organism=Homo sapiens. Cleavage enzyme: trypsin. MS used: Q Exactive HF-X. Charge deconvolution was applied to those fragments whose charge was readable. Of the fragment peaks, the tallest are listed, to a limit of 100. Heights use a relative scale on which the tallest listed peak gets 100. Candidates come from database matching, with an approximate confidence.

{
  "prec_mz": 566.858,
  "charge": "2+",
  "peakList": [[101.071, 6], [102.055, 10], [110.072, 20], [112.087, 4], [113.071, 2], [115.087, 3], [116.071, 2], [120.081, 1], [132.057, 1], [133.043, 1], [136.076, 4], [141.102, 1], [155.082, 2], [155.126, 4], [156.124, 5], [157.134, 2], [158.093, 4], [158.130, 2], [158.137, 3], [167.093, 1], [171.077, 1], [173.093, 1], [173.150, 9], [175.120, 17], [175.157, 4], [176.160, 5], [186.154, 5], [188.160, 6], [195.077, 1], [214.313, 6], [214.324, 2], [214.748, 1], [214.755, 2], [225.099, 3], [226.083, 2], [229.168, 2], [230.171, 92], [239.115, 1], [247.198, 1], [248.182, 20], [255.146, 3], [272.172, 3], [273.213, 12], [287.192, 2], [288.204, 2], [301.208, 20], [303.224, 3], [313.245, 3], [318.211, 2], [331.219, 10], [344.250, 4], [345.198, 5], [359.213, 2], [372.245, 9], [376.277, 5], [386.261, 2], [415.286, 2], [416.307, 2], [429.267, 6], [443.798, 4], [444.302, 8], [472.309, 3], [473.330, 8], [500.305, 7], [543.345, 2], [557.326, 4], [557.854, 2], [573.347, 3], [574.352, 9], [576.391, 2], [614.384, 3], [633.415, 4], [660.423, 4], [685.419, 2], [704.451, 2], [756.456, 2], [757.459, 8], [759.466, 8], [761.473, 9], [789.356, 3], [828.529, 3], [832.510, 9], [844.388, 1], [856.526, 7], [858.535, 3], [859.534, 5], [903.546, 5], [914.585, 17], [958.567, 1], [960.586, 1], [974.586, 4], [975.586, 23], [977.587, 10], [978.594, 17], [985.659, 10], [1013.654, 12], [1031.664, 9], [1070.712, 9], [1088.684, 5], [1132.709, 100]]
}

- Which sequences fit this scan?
  (+229.16)-AAGAGK(+229.16)VT
Estimated confidence: secure, 99%

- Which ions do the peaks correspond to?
  576.39 y3+; 633.42 y4+; 704.45 y5+; 761.47 y6+; 832.51 y7+; 301.21 b1+; 372.25 b2+; 429.27 b3+; 500.31 b4+; 557.33 b5+; 914.59 b6+; 1013.65 b7+; 102.06 y1-H2O+; 273.21 a1+; 344.25 a2+; 472.31 a4+; 985.66 a7+; 557.85 prec-H2O++; 1132.71 prec+; 230.17 cleaved tag

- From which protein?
  Elongation factor 1-alpha 1 (EEF1A1, P68104), residues 445 to 452; number of other genes with the same peptide: 1.